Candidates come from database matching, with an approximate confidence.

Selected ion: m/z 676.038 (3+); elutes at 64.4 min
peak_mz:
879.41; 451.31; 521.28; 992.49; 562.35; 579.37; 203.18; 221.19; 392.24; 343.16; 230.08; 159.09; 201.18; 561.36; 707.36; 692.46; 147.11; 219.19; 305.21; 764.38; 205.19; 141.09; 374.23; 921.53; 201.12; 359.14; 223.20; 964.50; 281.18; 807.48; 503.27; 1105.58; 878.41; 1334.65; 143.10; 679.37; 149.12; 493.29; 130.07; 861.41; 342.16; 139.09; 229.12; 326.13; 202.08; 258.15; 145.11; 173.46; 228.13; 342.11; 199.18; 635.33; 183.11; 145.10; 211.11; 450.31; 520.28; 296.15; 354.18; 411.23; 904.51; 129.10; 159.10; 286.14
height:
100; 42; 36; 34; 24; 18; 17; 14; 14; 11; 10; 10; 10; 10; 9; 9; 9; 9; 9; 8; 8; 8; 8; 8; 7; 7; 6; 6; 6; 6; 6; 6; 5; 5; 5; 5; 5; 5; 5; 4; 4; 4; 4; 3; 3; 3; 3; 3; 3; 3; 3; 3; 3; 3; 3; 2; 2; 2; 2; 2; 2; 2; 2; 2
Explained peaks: 159.09 imm W, 201.12 DL-CO internal, 202.08 ND-CO internal, 228.13 LN internal, 229.12 DL internal, 230.08 ND internal, 286.14 GDL internal, 343.16 LND internal, 359.14 WGD internal, 392.24 b1, 451.31 y1, 493.29 a2, 503.27 b2-H2O, 521.28 b2, 561.36 y2-H2O, 562.35 y2-NH3, 579.37 y2, 679.37 a3, 692.46 y3, 707.36 b3, 764.38 b4, 807.48 y4, 861.41 b5-H2O, 879.41 b5, 921.53 y5, 964.50 a6, 992.49 b6, 1105.58 b7, 1334.65 b9
Assignment: [+304.2054]-SEWGDLLNDLQK[+304.2054]
Confidence: 99%
Formula: C76[13C]14H144N22[15N]2O28
Theoretical neutral mass: 2025.0992 Da
Bond coverage: 11 of 11
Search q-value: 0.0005
Neutral mass: 2025.092 Da

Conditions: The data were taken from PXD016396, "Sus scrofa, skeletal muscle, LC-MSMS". The specimen is from Sus scrofa domesticus. Recorded for this sample: run type: fraction series; strain: Duroc x Landrace x Large White crossbred; material: longissimus dorsi skeletal muscle; multiplexed diets: control (1.31% lysine), lysine deficiency (0.83% lysine), lysine rescue, pooled reference; fraction: 14. The peptides result from digestion with trypsin. Spectra were recorded on Orbitrap Fusion using HCD fragmentation.